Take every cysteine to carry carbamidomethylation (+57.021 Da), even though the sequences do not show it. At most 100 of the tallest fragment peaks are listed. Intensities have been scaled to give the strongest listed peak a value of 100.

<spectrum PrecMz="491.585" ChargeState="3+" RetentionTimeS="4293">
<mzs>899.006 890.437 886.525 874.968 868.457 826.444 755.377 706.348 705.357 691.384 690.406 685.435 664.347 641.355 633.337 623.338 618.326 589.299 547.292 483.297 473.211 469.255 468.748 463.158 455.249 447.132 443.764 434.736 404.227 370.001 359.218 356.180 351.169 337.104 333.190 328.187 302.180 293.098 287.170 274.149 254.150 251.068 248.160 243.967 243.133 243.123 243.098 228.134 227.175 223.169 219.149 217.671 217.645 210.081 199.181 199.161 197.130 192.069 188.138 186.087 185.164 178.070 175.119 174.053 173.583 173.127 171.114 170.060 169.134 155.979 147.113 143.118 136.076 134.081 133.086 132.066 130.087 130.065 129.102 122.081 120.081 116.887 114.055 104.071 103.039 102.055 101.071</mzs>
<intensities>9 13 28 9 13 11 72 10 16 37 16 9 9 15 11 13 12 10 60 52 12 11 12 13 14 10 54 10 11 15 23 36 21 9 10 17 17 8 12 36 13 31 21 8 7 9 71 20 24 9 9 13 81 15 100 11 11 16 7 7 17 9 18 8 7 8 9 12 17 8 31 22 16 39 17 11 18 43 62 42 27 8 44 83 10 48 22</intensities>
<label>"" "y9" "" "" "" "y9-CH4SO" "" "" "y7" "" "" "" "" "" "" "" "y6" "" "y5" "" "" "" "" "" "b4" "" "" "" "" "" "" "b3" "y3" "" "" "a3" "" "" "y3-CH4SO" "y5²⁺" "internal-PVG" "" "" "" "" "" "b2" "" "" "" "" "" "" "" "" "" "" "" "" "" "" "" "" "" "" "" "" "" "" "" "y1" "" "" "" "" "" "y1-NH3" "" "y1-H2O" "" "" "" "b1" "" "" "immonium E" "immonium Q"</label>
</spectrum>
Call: [+42.0106]-AELVQGQSAPVGM[+15.9949]K [near certain]
Matched intensity: 29%
Species: Homo sapiens
Measured neutral mass: 1471.733 Da
Stretches of unproven order: G6-Q7, P10-V11, G12-M13

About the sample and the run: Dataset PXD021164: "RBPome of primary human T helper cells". Source organism: Homo sapiens. Sample conditions: material: induced regulatory CD4+ T cells; treatment: UV crosslinking; extract: oligo-dT RNA interactome capture eluate, RNase treated. Digestion enzyme: trypsin. Which instrument and fragmentation? Q Exactive HF and HCD.